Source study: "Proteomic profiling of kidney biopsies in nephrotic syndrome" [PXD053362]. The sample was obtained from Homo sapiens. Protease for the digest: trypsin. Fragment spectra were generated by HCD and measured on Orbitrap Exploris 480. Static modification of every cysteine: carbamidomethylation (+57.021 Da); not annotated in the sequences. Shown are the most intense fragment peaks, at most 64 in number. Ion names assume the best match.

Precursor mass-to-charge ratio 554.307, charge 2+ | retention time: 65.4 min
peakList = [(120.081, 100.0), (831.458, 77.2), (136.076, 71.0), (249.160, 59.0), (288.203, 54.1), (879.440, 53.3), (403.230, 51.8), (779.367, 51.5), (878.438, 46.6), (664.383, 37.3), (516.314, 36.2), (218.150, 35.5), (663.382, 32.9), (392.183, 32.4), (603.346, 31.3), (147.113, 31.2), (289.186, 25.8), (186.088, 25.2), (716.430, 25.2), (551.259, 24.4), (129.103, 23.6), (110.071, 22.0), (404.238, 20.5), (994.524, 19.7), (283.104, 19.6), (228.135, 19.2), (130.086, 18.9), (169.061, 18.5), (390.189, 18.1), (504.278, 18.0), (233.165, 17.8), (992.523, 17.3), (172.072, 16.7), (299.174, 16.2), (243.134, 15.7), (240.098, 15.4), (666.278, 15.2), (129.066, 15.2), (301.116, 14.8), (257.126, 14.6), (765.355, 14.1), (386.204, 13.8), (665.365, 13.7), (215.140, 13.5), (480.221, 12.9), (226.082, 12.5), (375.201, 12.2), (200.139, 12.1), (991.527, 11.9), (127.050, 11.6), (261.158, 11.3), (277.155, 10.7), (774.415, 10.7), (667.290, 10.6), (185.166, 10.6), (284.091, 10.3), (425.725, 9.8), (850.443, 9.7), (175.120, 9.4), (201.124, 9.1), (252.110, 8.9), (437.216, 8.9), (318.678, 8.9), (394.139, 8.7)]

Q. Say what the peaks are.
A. 136.076 [imm Y], 175.120 [y1], 249.160 [a2], 277.155 [b2], 288.203 [y2], 386.204 [y3-NH3], 392.183 [b3], 403.230 [y3], 504.278 [y4], 603.346 [y5], 716.430 [y6], 831.458 [y7], 994.524 [y8]

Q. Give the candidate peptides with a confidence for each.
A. LYDIVTDLR
Confidence in the match: 99%
Alternative assignments: none
Likely interfering peptide: LGEHNIDVLEGNEQFINAAK [z=4] - 147.113 [y1], 218.150 [y2], 289.186 [y3], 437.216 [b4], 516.314 [y5], 551.259 [b5], 663.382 [y6], 779.367 [b7], 878.438 [b8], 991.527 [b9]